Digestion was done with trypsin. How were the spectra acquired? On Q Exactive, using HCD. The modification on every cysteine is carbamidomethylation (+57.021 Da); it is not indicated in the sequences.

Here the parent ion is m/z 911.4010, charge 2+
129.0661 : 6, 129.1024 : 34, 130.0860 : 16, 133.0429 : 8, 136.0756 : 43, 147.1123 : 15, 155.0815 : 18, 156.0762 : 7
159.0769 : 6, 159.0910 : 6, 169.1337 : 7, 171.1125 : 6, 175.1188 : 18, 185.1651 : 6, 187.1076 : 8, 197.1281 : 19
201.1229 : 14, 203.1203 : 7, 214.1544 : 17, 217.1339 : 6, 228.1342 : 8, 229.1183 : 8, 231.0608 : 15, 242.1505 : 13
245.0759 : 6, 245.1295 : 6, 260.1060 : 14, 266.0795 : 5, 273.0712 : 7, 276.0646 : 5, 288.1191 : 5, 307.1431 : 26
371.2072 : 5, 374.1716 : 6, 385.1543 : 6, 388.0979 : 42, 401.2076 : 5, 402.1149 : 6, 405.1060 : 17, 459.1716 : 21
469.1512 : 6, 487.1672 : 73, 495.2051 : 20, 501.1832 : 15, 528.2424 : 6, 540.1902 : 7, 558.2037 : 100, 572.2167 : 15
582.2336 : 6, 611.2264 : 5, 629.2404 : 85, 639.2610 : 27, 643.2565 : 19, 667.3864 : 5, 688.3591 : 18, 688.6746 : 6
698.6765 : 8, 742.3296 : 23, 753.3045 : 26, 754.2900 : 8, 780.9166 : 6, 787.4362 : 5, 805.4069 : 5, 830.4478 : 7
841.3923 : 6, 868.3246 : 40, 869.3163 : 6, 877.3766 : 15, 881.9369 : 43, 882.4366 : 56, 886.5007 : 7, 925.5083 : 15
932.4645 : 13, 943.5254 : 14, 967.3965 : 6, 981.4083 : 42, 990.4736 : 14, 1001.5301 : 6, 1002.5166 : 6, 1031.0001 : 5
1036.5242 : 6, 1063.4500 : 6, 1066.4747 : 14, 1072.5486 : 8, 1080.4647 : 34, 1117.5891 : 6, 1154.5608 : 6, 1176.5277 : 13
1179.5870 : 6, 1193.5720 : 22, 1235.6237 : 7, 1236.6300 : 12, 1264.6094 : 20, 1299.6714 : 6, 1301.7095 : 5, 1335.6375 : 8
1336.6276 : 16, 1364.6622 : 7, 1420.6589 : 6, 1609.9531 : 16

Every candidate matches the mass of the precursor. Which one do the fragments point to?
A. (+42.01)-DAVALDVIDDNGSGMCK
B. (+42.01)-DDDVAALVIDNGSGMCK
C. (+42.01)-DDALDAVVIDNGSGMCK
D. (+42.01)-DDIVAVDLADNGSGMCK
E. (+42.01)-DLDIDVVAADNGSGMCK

It is B, (+42.01)-DDDVAALVIDNGSGMCK. In terms of matched b and y ions, the counts are 7 for A, 18 for B, 14 for C, 8 for D and 7 for E.

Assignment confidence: 99%
Identified fragments: y1-H2O+ 129.1024, y1-NH3+ 130.0860, imm. C(cam) 133.0429, y1+ 147.1123, internal VA 171.1125, internal ID-CO 201.1229, internal ID 229.1183, internal DD 231.0608, internal VAA 242.1505, a2+ 245.0759, b2+ 273.0712, y2+ 307.1431, b3+ 388.0979, a4+ 459.1716, b4-H2O+ 469.1512, b4+ 487.1672, y4+ 495.2051, b5-H2O+ 540.1902, b5+ 558.2037, y5+ 582.2336, b6-H2O+ 611.2264, b6+ 629.2404, y6+ 639.2610, b7+ 742.3296, y7+ 753.3045, b8+ 841.3923, y8+ 868.3246, y9+ 981.4083, y10-NH3+ 1063.4500, y11-NH3+ 1176.5277, y11+ 1193.5720, y12+ 1264.6094, y13+ 1335.6375